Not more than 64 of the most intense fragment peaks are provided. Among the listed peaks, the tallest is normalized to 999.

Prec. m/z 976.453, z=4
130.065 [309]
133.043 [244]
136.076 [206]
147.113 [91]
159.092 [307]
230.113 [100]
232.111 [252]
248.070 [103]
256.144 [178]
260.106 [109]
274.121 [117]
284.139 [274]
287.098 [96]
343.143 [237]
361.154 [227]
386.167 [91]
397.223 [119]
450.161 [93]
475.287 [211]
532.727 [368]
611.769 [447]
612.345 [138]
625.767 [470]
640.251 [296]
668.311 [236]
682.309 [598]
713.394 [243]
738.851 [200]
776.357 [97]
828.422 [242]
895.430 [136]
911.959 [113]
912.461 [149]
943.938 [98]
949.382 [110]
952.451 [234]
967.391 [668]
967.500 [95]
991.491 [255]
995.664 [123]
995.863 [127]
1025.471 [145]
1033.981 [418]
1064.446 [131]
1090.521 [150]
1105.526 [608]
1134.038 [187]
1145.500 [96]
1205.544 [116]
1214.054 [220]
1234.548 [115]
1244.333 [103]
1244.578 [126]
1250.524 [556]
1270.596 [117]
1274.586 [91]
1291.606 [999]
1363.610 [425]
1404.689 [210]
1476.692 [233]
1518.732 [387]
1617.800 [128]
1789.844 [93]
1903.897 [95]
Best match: C(+57.02)VDQHPTEPWLLC(+57.02)SLYNGDVNIWNYDTHSQIK (prob. 99%)
Formula: C173H252N46O54S2
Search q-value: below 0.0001
Protein: Coatomer subunit beta' (LOC113504086, A0A7E5WNS7)
Precursor neutral mass: 3901.783 Da
Peak identities:
130.065 [309] (unassigned)
133.043 [244] (a1)
136.076 [206] (Imm-Y)
147.113 [91] (y1)
159.092 [307] (Imm-W)
230.113 [100] (unassigned)
232.111 [252] (a2)
248.070 [103] (C(+57.02)S internal)
256.144 [178] (PW-28 internal)
260.106 [109] (b2)
274.121 [117] (LC(+57.02) internal)
284.139 [274] (PW internal)
287.098 [96] (NGD internal)
343.143 [237] (LC(+57.02)S-18 internal)
361.154 [227] (LC(+57.02)S internal)
386.167 [91] (NGDV internal)
397.223 [119] (PWL internal)
450.161 [93] (YNGD internal)
475.287 [211] (y4)
532.727 [368] (b9(2+))
611.769 [447] (unassigned)
612.345 [138] (y5)
625.767 [470] (b10(2+))
640.251 [296] (b5)
668.311 [236] (unassigned)
682.309 [598] (b11(2+))
713.394 [243] (y6)
738.851 [200] (b12(2+))
776.357 [97] (unassigned)
828.422 [242] (y7)
895.430 [136] (y15(2+))
911.959 [113] (unassigned)
912.461 [149] (unassigned)
943.938 [98] (y16-17(2+))
949.382 [110] (b8-18)
952.451 [234] (y16(2+))
967.391 [668] (b8)
967.500 [95] (unassigned)
991.491 [255] (y8)
995.664 [123] (unassigned)
995.863 [127] (unassigned)
1025.471 [145] (y17-17(2+))
1033.981 [418] (y17(2+))
1064.446 [131] (b9)
1090.521 [150] (y18(2+))
1105.526 [608] (y9)
1134.038 [187] (y19(2+))
1145.500 [96] (unassigned)
1205.544 [116] (y20-17(2+))
1214.054 [220] (y20(2+))
1234.548 [115] (unassigned)
1244.333 [103] (unassigned)
1244.578 [126] (unassigned)
1250.524 [556] (b10)
1270.596 [117] (y21(2+))
1274.586 [91] (y10-17)
1291.606 [999] (y10)
1363.610 [425] (b11)
1404.689 [210] (y11)
1476.692 [233] (b12)
1518.732 [387] (y12)
1617.800 [128] (y13)
1789.844 [93] (y15)
1903.897 [95] (y16)

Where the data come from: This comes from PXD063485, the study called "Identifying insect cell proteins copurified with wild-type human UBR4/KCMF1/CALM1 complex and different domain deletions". Origin (species): Trichoplusia ni. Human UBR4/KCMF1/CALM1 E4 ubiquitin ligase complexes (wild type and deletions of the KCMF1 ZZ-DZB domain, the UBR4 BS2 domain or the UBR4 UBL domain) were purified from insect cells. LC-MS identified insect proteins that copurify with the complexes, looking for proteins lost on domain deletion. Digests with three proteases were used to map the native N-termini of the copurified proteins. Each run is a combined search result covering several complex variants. Sample details: strain: High Five cells; material: purified recombinant human UBR4/KCMF1/CALM1 complex with copurified insect proteins; extract: HisTrap affinity and size-exclusion purification. Peptides were generated by digestion with trypsin. Acquired on Orbitrap Exploris 480 with HCD.